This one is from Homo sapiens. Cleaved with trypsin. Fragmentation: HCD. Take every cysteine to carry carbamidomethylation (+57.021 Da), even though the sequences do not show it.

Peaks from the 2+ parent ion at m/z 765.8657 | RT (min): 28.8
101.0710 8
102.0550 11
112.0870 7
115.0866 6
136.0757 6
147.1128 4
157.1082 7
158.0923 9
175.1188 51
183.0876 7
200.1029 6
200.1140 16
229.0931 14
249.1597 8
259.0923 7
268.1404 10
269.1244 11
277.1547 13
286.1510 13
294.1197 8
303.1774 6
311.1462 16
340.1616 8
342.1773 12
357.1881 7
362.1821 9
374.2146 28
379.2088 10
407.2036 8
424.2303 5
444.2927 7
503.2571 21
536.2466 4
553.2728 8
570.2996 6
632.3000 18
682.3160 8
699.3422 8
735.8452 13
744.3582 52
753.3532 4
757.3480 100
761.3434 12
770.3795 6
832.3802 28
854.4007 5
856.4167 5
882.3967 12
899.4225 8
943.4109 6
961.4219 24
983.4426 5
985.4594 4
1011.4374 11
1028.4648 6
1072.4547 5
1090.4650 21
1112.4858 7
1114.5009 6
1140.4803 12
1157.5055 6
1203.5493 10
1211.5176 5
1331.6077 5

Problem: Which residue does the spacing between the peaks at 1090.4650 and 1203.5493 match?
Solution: Spacing 113.0843 -> leucine or isoleucine (L/I), residue mass 113.0841.

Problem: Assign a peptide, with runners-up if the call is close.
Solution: (carb)-RQLEEAEEEAQR
Reliability: 0.99
Could also be: n/a

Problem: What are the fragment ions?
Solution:
- 101.0710: imm(Q)
- 102.0550: imm(E)
- 112.0870: imm(R-NH3)
- 157.1082: y1-H2O
- 158.0923: y1-NH3
- 175.1188: y1
- 200.1029: AQ internal
- 200.1140: b1
- 259.0923: EE internal
- 286.1510: y2-NH3
- 303.1774: y2
- 311.1462: b2-NH3
- 357.1881: y3-NH3
- 374.2146: y3
- 424.2303: b3-NH3
- 503.2571: y4
- 553.2728: b4-NH3
- 570.2996: b4
- 632.3000: y5
- 682.3160: b5-NH3
- 699.3422: b5
- 753.3532: b6-NH3
- 757.3480: parent-NH3²⁺
- 761.3434: y6
- 770.3795: b6
- 832.3802: y7
- 882.3967: b7-NH3
- 899.4225: b7
- 943.4109: y8-H2O
- 961.4219: y8
- 1011.4374: b8-NH3
- 1028.4648: b8
- 1072.4547: y9-H2O
- 1090.4650: y9
- 1140.4803: b9-NH3
- 1157.5055: b9
- 1203.5493: y10
- 1211.5176: b10-NH3
- 1331.6077: y11

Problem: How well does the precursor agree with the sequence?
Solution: The m/z should be 765.8608 in theory, so the error is +6.4 ppm.

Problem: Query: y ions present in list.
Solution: y1, y2, y3, y4, y5, y6, y7, y8, y9, y10 and y11.

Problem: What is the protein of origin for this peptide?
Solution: Myosin-9 (MYH9, P35579), residues 1877 to 1888.